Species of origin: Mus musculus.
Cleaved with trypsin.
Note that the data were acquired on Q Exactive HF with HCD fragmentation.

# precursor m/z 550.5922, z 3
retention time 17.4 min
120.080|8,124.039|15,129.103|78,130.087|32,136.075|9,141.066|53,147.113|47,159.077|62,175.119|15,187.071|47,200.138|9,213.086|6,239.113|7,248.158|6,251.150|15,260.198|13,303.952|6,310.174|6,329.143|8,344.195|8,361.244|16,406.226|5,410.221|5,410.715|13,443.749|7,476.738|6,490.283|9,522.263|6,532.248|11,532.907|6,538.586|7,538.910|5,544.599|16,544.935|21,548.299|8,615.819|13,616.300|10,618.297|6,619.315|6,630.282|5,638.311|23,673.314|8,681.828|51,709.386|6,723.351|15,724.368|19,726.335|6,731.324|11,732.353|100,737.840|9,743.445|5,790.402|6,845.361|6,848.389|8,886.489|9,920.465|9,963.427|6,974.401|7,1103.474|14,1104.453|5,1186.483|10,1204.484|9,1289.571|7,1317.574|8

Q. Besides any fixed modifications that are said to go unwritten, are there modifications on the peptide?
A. The answer is no.

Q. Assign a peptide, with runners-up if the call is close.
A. GETSGRVDDNEETIK (confidence 99%)

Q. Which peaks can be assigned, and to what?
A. 732.35: y13^2+, 129.10: y1-18, 159.08: a2, 681.83: y12^2+, 187.07: b2, 147.11: y1, 130.09: y1-17, 638.31: y11^2+, 361.24: y3, 723.35: y13-18^2+, 260.20: y2, 490.28: y4, 673.31: y12-17^2+, 963.43: y8

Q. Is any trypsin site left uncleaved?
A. After R6; 1 in total.

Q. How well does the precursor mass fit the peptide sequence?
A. Compared with the calculated m/z (550.5920), the error amounts to +0.5 ppm.